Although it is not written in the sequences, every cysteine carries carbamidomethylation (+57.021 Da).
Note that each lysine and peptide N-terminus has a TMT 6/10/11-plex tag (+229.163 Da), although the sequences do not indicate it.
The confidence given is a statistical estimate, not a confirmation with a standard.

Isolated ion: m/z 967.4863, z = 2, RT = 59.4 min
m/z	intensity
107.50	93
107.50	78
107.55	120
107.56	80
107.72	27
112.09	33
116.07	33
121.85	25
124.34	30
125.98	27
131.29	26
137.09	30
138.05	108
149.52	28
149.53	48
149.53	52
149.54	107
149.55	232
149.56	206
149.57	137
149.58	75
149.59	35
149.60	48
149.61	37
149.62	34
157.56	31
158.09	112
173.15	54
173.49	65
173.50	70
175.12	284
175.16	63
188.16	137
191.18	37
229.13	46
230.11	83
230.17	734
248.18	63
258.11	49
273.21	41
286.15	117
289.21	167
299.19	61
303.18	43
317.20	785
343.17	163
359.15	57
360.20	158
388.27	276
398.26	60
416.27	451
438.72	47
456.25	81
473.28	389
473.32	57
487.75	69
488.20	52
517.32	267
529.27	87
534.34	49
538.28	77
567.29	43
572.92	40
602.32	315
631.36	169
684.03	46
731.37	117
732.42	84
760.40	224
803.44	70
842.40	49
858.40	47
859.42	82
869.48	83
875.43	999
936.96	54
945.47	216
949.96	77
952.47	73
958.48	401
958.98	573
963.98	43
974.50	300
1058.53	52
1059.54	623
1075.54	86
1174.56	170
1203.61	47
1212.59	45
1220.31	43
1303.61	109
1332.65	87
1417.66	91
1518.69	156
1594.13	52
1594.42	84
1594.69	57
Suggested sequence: SVTNEDVTQEELGGAR
Reliability: 99%
Could also be: -
Formula: C76[13C]4H133N22[15N]O32
Monoisotopic mass: 1932.9592 Da
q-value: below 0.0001
Stretches of unproven order: G14-A15
Explained peaks: 112.09 imm(R-17); 158.09 y1-17; 175.12 y1; 229.13 y2-17; 230.11 TQ internal; 230.17 cleaved tag; 258.11 QE internal; 286.15 y3-17; 289.21 a1; 303.18 y3; 317.20 b1; 343.17 y4-17; 359.15 TQE internal; 360.20 y4; 388.27 a2; 398.26 b2-18; 416.27 b2; 456.25 y5-17; 473.28 y5; 488.20 TQEE internal; 517.32 b3; 602.32 y6; 631.36 b4; 731.37 y7; 760.40 b5; 842.40 y8-17; 858.40 b6-17; 859.42 y8; 875.43 b6; 958.48 precursor-18^2; 958.98 precursor-17^2; 974.50 b7; 1058.53 b8-17; 1059.54 y10; 1075.54 b8; 1174.56 y11; 1203.61 b9; 1303.61 y12; 1332.65 b10; 1417.66 y13; 1518.69 y14

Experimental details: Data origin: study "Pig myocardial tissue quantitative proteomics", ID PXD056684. Biological source: Sus scrofa domesticus. Conditions of this sample: strain: Large White; material: myocardial tissue. Digestion enzyme: trypsin. The mass spectrometer used was Orbitrap Fusion, with HCD as the fragmentation method.